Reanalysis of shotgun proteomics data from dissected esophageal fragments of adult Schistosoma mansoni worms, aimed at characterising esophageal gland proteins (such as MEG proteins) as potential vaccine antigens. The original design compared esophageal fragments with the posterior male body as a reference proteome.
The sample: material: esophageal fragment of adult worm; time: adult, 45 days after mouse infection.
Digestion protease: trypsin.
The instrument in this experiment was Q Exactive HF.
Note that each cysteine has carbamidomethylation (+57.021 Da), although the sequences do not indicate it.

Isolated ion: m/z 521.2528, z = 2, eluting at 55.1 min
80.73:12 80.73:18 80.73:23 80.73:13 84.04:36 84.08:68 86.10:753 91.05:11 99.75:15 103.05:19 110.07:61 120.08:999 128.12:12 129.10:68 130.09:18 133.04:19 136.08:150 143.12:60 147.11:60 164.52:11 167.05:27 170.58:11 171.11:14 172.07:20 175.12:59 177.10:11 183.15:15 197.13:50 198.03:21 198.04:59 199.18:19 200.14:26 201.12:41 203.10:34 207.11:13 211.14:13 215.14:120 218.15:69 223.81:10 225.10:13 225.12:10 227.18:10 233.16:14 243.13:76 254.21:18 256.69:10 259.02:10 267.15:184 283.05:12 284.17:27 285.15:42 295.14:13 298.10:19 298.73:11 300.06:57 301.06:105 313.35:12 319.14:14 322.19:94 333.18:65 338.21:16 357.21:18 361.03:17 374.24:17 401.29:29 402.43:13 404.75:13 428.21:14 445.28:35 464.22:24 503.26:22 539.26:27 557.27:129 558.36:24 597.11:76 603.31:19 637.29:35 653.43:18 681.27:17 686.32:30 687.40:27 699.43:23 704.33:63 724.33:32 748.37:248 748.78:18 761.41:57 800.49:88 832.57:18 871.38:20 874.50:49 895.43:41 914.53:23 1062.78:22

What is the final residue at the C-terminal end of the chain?
R (arginine).

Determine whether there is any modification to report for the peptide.
Negative.

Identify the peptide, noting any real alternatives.
GLFSAEDFR
Confidence: 95%
Lower-ranked matches: n/a

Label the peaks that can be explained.
m/z 120.08: imm. F
m/z 86.10: imm. L/I
m/z 322.19: y2
m/z 143.12: a2
m/z 175.12: y1
m/z 84.04: imm. E-H2O
m/z 637.29: y5
m/z 724.33: y6
m/z 871.38: y7
m/z 171.11: b2
Looks chimeric with: FFGNLMDAK, charge 2, m/z 521.75; its peaks: y1 147.11, y2 218.15, b2 295.14, y3 333.18, y4 464.22, y7 748.37, y8 895.43